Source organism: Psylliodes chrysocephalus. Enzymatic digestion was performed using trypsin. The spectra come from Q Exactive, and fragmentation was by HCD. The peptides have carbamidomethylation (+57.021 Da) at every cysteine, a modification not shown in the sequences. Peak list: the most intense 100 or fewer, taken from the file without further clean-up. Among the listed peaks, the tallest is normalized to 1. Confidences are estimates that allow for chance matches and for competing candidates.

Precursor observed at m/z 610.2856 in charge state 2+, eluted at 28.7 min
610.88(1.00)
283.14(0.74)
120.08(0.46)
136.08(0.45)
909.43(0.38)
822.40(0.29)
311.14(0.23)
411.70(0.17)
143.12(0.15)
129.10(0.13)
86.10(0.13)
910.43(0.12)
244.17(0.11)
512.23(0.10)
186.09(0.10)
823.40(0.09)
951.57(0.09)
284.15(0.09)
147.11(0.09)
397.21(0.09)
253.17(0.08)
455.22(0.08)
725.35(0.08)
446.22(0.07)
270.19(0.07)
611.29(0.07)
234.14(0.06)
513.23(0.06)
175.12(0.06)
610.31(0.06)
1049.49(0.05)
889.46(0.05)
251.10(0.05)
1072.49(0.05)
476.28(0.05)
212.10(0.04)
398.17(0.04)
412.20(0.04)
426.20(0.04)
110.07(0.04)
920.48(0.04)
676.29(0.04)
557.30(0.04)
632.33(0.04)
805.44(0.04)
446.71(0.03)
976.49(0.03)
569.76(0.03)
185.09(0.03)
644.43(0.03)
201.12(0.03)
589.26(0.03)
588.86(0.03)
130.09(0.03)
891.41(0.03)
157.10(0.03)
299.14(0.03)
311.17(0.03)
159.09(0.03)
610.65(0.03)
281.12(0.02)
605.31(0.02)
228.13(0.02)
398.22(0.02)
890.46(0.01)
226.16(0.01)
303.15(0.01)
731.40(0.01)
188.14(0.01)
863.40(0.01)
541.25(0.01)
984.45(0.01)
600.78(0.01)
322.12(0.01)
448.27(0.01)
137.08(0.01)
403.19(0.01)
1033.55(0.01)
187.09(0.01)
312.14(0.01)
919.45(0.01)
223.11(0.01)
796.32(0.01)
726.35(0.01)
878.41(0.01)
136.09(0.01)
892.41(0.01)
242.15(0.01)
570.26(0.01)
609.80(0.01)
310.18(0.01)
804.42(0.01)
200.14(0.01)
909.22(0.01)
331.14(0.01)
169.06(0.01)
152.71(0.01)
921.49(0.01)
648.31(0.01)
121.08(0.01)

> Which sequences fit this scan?
#1 FYSPNVDYSK (confidence 0.99)

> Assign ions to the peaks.
147.11 y1+, 234.14 y2+, 397.21 y3+, 512.23 y4+, 725.35 y6+, 822.40 y7+, 411.70 y7++, 909.43 y8+, 455.22 y8++, 1072.49 y9+, 311.14 b2+, 398.17 b3+, 129.10 y1-H2O+, 130.09 y1-NH3+, 403.19 y7-NH3++, 891.41 y8-H2O+, 446.22 y8-H2O++, 283.14 a2+, 157.10 SP-CO internal, 185.09 SP internal, 212.10 PN internal, 223.11 YS-CO internal, 251.10 YS internal, 281.12 SPN-H2O internal, 299.14 SPN internal, 311.17 PNV internal, 426.20 PNVD internal, 589.26 PNVDY internal, 676.29 PNVDYS internal, 120.08 F immonium, 136.08 Y immonium, 121.08 F immonium isotope, 137.08 Y immonium isotope, 284.15 a2+ isotope, 312.14 b2+ isotope, 412.20 y7++ isotope, 513.23 y4+ isotope, 726.35 y6+ isotope, 823.40 y7+ isotope, 892.41 y8-H2O+ isotope, 910.43 y8+ isotope

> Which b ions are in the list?
b2 and b3.

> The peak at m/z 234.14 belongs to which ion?
Assignment for m/z 234.14: y2+, i.e. the last 2 residues (SK), charge 1+.

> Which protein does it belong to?
Cytochrome c oxidase subunit NDUFA4 (PSYICH_LOCUS13313, A0A9P0GJA9), residues 63 to 72.